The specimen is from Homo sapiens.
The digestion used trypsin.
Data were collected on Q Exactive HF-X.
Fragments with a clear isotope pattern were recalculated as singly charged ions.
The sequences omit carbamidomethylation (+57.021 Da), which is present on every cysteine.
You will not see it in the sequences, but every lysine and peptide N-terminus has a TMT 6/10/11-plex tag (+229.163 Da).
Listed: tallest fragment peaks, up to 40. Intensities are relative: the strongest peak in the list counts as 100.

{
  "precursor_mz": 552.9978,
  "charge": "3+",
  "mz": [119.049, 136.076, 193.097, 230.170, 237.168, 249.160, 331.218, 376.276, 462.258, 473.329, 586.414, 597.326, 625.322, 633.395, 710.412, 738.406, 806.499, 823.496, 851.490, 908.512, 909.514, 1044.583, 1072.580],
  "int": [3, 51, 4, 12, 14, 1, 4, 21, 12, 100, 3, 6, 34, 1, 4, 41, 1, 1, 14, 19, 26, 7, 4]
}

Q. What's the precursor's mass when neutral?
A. 1655.972 Da [(m/z − 1.00728) × 3].

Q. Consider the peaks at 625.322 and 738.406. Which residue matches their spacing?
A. Gap of 113.084 observed, consistent with residue mass 113.084 for leucine or isoleucine (L/I).

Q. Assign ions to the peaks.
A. {"136.076": "imm. Y", "230.170": "intact tag", "237.168": "y2 2+", "331.218": "b1", "376.276": "y1", "462.258": "b2", "473.329": "y2", "586.414": "y3", "597.326": "a3", "625.322": "b3", "710.412": "a4", "738.406": "b4", "806.499": "y5", "823.496": "a5", "851.490": "b5", "908.512": "b6"}

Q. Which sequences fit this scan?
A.
1. TMYLLGYIPK (confidence 0.99)

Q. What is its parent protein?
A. Coatomer subunit beta' (COPB2, P35606), residues 560 to 569.

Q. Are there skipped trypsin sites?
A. None were missed.

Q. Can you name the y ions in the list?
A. y1, y2, y3 and y5.

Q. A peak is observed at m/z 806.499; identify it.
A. The ion y5 accounts for m/z 806.499: the last 5 residues (GYIPK), charge 1+.